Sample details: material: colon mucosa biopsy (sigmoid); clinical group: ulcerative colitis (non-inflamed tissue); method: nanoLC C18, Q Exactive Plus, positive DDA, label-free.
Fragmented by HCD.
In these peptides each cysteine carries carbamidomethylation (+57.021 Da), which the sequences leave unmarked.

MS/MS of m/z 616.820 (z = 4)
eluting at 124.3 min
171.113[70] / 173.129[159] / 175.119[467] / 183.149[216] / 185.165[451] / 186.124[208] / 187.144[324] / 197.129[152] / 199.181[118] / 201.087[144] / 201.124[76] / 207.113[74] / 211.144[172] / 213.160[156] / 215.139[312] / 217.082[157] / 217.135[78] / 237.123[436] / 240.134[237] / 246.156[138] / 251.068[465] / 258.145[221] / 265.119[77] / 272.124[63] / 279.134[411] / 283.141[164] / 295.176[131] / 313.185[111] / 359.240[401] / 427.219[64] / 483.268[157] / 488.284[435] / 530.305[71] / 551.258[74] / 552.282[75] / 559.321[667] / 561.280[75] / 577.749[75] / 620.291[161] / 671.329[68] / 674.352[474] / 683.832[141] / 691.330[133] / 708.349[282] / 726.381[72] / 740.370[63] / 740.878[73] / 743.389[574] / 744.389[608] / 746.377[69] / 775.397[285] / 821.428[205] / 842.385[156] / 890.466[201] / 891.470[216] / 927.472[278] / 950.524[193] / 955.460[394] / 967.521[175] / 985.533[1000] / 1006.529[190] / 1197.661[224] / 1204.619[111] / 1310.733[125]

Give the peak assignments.
985.533 -> y9, 559.321 -> y5, 743.389 -> b7, 674.352 -> y6, 175.119 -> y1, 185.165 -> a2, 488.284 -> y4, 359.240 -> y3, 775.397 -> y7, 967.521 -> y9-H2O, 213.160 -> b2, 246.156 -> y2, 740.878 -> b13++ 13C, 427.219 -> int PLTD, 740.370 -> b13++

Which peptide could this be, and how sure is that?
* VLGKSEEWADNHLPLTDAELAR, probability 0.99